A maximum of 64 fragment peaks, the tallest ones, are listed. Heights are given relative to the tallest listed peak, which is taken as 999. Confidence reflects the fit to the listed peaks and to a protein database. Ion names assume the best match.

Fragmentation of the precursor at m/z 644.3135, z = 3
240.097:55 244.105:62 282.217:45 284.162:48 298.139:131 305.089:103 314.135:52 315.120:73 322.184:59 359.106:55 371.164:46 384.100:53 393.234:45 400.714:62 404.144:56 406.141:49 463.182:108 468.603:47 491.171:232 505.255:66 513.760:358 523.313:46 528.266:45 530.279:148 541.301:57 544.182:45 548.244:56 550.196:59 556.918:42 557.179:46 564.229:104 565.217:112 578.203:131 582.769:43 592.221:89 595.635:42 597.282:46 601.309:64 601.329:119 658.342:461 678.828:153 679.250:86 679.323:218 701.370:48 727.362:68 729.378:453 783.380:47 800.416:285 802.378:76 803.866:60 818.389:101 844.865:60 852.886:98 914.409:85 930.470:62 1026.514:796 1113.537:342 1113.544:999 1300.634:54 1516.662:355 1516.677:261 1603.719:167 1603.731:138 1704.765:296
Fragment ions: {"298.139": "int(PEA)", "314.135": "int(SPE)", "322.184": "y(2)", "400.714": "y(8)(2+)", "406.141": "int(TSC[+57.0215]G)", "491.171": "int(SC[+57.0215]GW)", "505.255": "y(10)-NH3(2+)", "513.760": "y(10)(2+)", "530.279": "y(4)", "601.329": "y(5)", "658.342": "y(6)", "678.828": "y(13)(2+)", "679.323": "y(13)(2+) isotope", "729.378": "y(7)", "783.380": "y(8)-NH3", "800.416": "y(8)", "818.389": "b(7)", "852.886": "y(16)(2+)", "1026.514": "y(10)", "1113.544": "y(11)", "1516.677": "y(14)", "1603.719": "y(15)", "1704.765": "y(16)"}
Peptide: LITSC[+57.0215]GWSPEAAGAHAFR
Reliability: confident
Mods: carbamidomethylation on C5 | Theoretical neutral mass: 1929.9156 Da | Error: +1.6 ppm | Cleavages seen: 12 of 17 | Organism: Caulobacter vibrioides

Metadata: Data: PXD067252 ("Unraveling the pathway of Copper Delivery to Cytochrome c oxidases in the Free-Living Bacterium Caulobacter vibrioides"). The sample under study is from Caulobacter vibrioides NA1000. Conditions of this sample: strain: NA1000; material: whole cells. The peptides result from digestion with trypsin. Recorded on timsTOF Pro.